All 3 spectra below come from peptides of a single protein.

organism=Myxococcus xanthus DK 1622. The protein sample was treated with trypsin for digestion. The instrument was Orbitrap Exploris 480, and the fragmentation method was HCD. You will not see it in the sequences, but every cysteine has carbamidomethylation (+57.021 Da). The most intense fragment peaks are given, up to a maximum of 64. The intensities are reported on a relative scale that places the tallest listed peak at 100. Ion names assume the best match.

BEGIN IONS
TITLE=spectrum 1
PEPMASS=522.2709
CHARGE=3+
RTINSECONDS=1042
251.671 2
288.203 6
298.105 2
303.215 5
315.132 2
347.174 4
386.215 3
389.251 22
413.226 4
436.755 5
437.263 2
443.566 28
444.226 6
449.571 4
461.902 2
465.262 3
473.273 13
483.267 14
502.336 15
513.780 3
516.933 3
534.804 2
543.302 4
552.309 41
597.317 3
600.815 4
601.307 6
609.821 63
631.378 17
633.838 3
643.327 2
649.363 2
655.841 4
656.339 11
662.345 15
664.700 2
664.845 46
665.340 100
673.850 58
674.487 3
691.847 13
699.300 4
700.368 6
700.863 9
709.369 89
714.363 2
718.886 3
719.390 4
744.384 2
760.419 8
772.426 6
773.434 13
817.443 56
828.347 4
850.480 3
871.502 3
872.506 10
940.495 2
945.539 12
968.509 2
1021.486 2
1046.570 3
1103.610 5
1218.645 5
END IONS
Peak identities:
ion	m/z
y2	288.20
y3	389.25
y4	502.34
y4++	251.67
y5	631.38
y6	760.42
y7	817.44
y8	945.54
y8++	473.27
y10	1103.61
y10++	552.31
y11	1218.65
y11++	609.82
y12++	673.85
y12+++	449.57
y13++	709.37
b3	347.17
y10-H2O++	543.30
y11-H2O++	600.82
y11-NH3++	601.31
y12-H2O++	664.85
y12-NH3++	665.34
y13-H2O++	700.37
y13-NH3++	700.86
internal AQD	315.13
What it could be: {"FAQDGTKGEELTLR": "99%"}
Likely also present: GGGPVEKPVFNPPNR, 3+, precursor 522.28. Ions: y3 386.22, y4 483.27, y6 744.38, y8 940.50

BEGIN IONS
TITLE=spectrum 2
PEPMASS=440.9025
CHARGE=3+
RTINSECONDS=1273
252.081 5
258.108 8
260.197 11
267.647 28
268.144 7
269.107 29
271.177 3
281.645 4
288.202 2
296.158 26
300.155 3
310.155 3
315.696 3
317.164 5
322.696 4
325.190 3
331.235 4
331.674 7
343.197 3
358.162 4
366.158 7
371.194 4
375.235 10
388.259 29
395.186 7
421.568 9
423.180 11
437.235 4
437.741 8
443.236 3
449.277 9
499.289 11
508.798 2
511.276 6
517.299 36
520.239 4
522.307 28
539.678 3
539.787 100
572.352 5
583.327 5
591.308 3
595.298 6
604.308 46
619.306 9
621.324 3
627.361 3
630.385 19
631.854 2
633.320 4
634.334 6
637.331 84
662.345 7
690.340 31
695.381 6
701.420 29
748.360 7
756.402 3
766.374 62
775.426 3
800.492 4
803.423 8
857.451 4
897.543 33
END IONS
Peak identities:
ion	m/z
y5++	322.70
y7++	437.74
y8++	511.28
y9++	539.79
y10++	604.31
b3	300.16
y3-NH3	443.24
y5-NH3	627.36
y6-NH3	756.40
y7-NH3	857.45
y10-H2O++	595.30
What it could be: {"LEGFTEALRER": "99%"}

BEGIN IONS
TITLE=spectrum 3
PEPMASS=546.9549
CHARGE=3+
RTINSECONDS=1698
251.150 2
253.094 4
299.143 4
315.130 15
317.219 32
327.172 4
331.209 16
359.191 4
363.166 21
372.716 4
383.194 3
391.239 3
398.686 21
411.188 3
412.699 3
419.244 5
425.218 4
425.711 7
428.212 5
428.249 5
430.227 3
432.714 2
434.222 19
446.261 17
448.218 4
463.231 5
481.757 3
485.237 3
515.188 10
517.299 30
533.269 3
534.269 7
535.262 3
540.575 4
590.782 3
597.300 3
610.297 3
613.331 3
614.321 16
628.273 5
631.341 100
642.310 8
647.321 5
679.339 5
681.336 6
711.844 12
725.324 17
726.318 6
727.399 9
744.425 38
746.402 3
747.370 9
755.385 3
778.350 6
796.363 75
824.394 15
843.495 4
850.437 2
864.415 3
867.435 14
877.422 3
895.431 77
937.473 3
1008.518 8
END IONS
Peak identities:
ion	m/z
y3	317.22
y4	446.26
y5	517.30
y6	631.34
y7	744.43
y7++	372.72
y8	843.50
y12++	679.34
b4	419.24
b5	534.27
b6	681.34
b7	796.36
b7++	398.69
b8	895.43
b8++	448.22
b9	1008.52
b11++	597.30
y4-H2O	428.25
y6-H2O	613.33
y6-NH3	614.32
y7-NH3	727.40
b7-H2O	778.35
b8-H2O	877.42
a8	867.44
internal LH	251.15
internal HD	253.09
internal NAE	315.13
internal LNAE	428.21
internal PLHD	463.23
internal HDFD	515.19
internal PLHDF	610.30
internal PLHDFD	725.32
What it could be: {"APLHDFDVLNAELGK": "99%"}

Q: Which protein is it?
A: GTPase Obg (obg, Q1DC95).

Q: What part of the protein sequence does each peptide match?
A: FAQDGTKGEELTLR (140-153), APLHDFDVLNAELGK (255-269), LEGFTEALRER (295-305).

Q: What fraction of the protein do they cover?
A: Of 485 residues, they cover 40 (8%).